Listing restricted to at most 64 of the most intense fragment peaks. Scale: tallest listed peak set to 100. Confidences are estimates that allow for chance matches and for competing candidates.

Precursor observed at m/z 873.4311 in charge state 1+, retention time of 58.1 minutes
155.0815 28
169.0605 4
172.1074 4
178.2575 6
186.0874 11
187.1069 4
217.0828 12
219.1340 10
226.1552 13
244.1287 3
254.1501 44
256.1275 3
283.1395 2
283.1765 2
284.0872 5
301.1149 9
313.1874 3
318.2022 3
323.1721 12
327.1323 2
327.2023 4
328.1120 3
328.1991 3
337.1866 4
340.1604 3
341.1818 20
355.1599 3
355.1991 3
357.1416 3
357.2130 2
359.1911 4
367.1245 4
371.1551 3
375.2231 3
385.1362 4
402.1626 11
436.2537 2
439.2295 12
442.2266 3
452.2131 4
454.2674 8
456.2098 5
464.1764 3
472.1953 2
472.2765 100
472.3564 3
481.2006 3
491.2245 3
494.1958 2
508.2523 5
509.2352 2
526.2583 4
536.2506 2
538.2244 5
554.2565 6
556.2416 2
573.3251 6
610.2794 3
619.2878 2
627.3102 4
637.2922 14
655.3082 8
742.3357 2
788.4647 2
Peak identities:
219.1340 → y2 +SL
318.2022 → y3 +V
375.2231 → y4 +G
472.2765 → y5 +P
573.3251 → y6 +T
186.0874 → b2 +GQ
301.1149 → b3 +D
402.1626 → b4 +T
556.2416 → b6 +PG
655.3082 → b7 +V
742.3357 → b8 +S
357.2130 → y4-H2O
454.2674 → y5-H2O
385.1362 → b4-NH3
481.2006 → b5-H2O
538.2244 → b6-H2O
637.2922 → b7-H2O
627.3102 → a7
155.0815 → int(PG)
187.1069 → int(VS)
217.0828 → int(DT)
244.1287 → int(GVS)
254.1501 → int(PGV)
256.1275 → int(TPG)
341.1818 → int(PGVS)
355.1991 → int(TPGV)
371.1551 → int(DTPG)
Top hit: GQDTPGVSL - 99%
Molecular formula: C36H60N10O15; Theoretical neutral mass: 872.4240 Da; Mass error: -0.2 ppm; Matched intensity: 68%; Backbone bonds with an ion: 7 of 8; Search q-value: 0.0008; From protein: Rho guanine nucleotide exchange factor 1 (ARHGEF1, Q92888); Organism: Homo sapiens; Observed mass: 872.424 Da; Residues whose order the peaks leave open: G1-Q2

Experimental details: The sample derives from Homo sapiens. Recorded for this sample: clinical group: acute myeloid leukemia; extract: HLA-bound peptides (immunoprecipitation). The analysis was done without digesting the sample with a protease. Fragmentation was carried out by HCD.